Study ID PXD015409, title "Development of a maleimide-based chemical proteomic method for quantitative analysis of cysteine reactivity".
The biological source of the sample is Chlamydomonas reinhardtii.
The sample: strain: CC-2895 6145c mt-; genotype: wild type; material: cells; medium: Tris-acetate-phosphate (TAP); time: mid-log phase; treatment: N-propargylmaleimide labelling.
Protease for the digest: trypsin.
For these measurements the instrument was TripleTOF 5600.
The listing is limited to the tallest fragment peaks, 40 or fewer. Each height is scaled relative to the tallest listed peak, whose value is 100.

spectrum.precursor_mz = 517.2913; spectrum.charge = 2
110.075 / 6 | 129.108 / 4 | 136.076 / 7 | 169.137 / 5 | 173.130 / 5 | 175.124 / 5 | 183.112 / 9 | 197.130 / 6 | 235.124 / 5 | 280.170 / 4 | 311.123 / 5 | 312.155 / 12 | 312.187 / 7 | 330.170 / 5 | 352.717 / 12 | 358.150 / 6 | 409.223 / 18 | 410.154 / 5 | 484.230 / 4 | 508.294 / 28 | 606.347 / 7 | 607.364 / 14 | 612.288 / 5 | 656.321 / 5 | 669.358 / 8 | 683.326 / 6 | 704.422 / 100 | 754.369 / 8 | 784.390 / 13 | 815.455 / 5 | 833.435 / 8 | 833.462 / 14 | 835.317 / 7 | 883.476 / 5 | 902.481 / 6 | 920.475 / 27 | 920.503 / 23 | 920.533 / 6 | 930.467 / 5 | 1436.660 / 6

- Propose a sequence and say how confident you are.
  ISEPVVSFR
Certainty: 99%

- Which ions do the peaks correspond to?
  y6 (704.422) | y4 (508.294) | y8 (920.503) | y3 (409.223) | y7 (833.462) | y5 (607.364) | b2-H2O (183.112) | internal-PV (197.130) | y8-H2O (902.481) | internal-PV-CO (169.137) | a2 (173.130) | y1 (175.124) | y7-H2O (815.455) | b3 (330.170)

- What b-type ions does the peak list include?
  b3.